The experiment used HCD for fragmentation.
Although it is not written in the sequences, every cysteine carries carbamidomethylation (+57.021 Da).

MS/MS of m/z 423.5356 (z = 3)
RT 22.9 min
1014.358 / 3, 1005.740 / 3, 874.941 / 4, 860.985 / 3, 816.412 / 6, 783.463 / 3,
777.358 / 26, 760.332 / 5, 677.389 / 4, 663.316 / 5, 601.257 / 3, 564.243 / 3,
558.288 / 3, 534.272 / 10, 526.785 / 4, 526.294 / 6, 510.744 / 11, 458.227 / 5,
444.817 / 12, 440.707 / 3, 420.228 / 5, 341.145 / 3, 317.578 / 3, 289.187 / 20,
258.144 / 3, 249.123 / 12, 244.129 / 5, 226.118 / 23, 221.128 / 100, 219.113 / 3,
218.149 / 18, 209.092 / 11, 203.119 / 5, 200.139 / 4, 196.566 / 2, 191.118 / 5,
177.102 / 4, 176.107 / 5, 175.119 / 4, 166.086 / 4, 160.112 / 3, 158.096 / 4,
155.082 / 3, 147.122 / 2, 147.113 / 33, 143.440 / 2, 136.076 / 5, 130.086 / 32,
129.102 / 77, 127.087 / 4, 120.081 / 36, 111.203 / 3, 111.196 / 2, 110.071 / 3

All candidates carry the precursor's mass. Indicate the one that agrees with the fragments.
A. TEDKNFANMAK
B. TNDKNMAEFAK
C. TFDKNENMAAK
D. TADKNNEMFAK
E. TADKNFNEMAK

Pick C, TFDKNENMAAK. b and y ions with a match: 3 for A, 2 for B, 9 for C, 2 for D and 2 for E.

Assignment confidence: 0.99
Peak identities: 120.081 F immonium, 129.102 y1-H2O, 130.086 y1-NH3, 147.113 y1, 200.139 y2-H2O, 218.149 y2, 221.128 a2, 244.129 internal-DK, 249.123 b2, 289.187 y3, 420.228 y4, 510.744 y9++, 534.272 y5, 663.316 y6, 760.332 y7-NH3, 777.358 y7